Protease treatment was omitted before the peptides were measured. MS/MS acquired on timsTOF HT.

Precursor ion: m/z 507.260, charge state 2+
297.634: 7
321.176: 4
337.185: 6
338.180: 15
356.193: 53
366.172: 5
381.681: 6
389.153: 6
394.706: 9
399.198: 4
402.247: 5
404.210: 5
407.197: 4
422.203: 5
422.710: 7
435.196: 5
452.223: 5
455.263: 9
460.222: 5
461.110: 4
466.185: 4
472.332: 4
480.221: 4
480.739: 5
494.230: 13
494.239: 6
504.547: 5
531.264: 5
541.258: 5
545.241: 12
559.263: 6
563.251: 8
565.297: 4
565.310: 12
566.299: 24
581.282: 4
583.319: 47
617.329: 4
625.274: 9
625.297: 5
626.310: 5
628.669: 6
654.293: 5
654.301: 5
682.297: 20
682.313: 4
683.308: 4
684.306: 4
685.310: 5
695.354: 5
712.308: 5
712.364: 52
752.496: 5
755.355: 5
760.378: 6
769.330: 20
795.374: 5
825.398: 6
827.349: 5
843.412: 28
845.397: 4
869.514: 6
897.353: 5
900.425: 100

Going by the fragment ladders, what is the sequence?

The precursor at m/z 507.260, charge 2+, has a neutral mass of 1012.505 Da.

The y ions, taken from the C-terminus, build up from water plus a proton (19.018):
y? 356.193: +337.175 = an unresolved gap
y? 455.263: +99.070 = V
y? 583.319: +128.056 = Q
y? 712.364: +129.045 = E
y? 843.412: +131.048 = M
y? 900.425: +57.013 = G
MH+ exceeds the last y ion by 113.09, corresponding to L/I

The b series is read from the N-terminus and starts from a proton (1.007):
b? 559.263: +558.256 = an unresolved gap
b? 795.374: +236.111 = a gap that fits H + V (order open)
(MH+ - H2O) less the final b ion: 200.13 = a gap that fits L/I + S, or T + V (order open)

Given the precursor mass, the b ion at 795.374 and the y ion at 356.193 break bonds that are 137.05 apart: H

That gives LGMEQVH(200.13 Da); these steps do not settle the rest. L stands for leucine or isoleucine, which have the same mass.

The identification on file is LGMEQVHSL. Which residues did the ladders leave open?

200.13 Da is SL, whose residues add up to 200.116.
The peptide's calculated mass is 1012.501 Da.

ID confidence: 99%
Identified fragments: 338.18 [y3-H2O+] | 356.19 [y3+] | 422.20 [y7++] | 452.22 [internal QVHS] | 455.26 [y4+] | 494.24 [internal EQVH] | 531.26 [a5+] | 559.26 [b5+] | 565.31 [y5-H2O+] | 566.30 [y5-NH3+] | 583.32 [y5+] | 712.36 [y6+] | 795.37 [b7+] | 825.40 [y7-H2O+] | 843.41 [y7+] | 900.43 [y8+]